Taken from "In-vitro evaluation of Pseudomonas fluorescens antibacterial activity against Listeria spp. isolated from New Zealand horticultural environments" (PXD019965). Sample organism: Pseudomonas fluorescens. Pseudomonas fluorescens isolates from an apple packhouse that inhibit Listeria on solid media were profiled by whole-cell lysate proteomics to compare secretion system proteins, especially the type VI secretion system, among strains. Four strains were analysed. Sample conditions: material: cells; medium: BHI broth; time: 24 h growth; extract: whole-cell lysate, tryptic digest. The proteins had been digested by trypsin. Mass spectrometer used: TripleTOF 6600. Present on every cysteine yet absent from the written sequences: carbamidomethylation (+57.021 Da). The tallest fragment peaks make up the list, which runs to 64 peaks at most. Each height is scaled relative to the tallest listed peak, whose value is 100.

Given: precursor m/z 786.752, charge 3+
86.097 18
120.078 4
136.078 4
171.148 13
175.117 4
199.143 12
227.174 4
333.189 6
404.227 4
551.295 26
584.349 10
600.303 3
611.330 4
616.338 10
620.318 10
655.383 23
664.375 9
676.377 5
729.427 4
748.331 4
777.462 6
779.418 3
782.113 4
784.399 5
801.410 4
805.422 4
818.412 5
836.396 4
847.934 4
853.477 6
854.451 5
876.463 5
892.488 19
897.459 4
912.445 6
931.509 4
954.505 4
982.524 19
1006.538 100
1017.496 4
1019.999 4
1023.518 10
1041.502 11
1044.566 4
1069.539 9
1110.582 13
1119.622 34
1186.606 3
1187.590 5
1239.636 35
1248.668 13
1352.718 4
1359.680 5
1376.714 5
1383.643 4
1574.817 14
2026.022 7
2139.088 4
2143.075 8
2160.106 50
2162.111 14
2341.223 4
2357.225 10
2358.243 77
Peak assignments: 333.189: y2, 404.227: y3, 551.295: y4, 664.375: y5, 777.462: y6, 892.488: y7, 1006.538: y8, 1119.622: y9, 1248.668: y10, 1376.714: y11, 2160.106: y18, 199.143: b2, 584.349: b5, 655.383: b6, 853.477: b8, 982.524: b9, 1110.582: b10, 1239.636: b11, 620.318: b11²⁺, 1352.718: b12, 847.934: b15²⁺, 2026.022: b18, 1359.680: y11-NH3, 2143.075: y18-NH3, 171.148: a2, 2358.243: p, 227.174: internal LI, 86.097: Imm-L/I, 120.078: Imm-F
Leading candidate: VVTQRAPTEQEINDLIFAWK (99%)
PTMs: none
Chemical formula: C107H168N28O32
Monoisotopic mass: 2357.2379 Da
Cleavages seen: 14 of 19
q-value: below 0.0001
Protein: Bifunctional purine biosynthesis protein PurH (purH, A0A4Y9THW3)
Organism: Pseudomonas fluorescens
Stretches of unproven order: T3-R5, P7-T8, W19-K20